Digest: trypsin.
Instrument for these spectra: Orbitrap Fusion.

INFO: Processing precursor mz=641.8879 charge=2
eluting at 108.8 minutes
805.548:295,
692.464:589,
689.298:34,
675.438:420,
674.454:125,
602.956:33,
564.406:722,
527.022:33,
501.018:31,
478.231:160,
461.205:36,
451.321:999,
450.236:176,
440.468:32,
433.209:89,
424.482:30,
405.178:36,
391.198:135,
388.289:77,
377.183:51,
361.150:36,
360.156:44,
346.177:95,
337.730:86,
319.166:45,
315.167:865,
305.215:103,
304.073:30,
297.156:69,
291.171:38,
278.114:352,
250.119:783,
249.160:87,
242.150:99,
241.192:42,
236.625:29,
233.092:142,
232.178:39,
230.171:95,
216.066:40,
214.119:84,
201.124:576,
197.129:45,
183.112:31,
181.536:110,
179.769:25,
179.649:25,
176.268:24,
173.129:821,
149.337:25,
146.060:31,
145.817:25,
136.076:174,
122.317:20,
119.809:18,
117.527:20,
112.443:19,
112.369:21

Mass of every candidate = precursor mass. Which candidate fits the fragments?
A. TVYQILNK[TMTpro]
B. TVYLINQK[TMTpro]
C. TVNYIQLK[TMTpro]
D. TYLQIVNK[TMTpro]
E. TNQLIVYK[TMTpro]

Answer: C (TVNYIQLK[TMTpro]).

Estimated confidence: very strong
What each peak is: [(136.076, "Y immonium"), (173.129, "a2"), (183.112, "b2-H2O"), (201.124, "b2"), (214.119, "VN internal"), (242.150, "IQ internal"), (250.119, "NY-CO internal"), (278.114, "NY internal"), (297.156, "b3-H2O"), (305.215, "tag ion"), (315.167, "b3"), (377.183, "VNY internal"), (391.198, "NYI internal"), (450.236, "a4"), (451.321, "y1"), (461.205, "b4-NH3"), (478.231, "b4"), (564.406, "y2"), (674.454, "y3-H2O"), (675.438, "y3-NH3"), (692.464, "y3"), (805.548, "y4")]